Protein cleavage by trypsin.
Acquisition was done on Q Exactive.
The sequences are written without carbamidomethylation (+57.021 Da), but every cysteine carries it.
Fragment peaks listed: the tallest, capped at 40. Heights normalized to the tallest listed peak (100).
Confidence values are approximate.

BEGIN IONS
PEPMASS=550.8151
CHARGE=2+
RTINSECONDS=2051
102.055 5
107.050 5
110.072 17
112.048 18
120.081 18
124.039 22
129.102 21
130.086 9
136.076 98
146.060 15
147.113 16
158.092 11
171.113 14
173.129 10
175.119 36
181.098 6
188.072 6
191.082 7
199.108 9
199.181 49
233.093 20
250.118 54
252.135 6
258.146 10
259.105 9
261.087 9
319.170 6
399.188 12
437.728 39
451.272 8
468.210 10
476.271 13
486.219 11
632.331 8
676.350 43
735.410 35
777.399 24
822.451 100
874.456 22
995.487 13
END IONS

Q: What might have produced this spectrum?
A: ILPTAESIEK
Confidence in the match: 99%

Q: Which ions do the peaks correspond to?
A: 147.113 = y1, 476.271 = y4, 676.350 = y6, 777.399 = y7, 874.456 = y8, 437.728 = y8++, 129.102 = y1-H2O, 130.086 = y1-NH3, 258.146 = y2-H2O, 199.181 = a2, 399.188 = int(PTAE), 486.219 = int(PTAES), 102.055 = immonium E

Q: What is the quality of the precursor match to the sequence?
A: The calculated value is m/z 550.8135, and the resulting error is +2.9 ppm.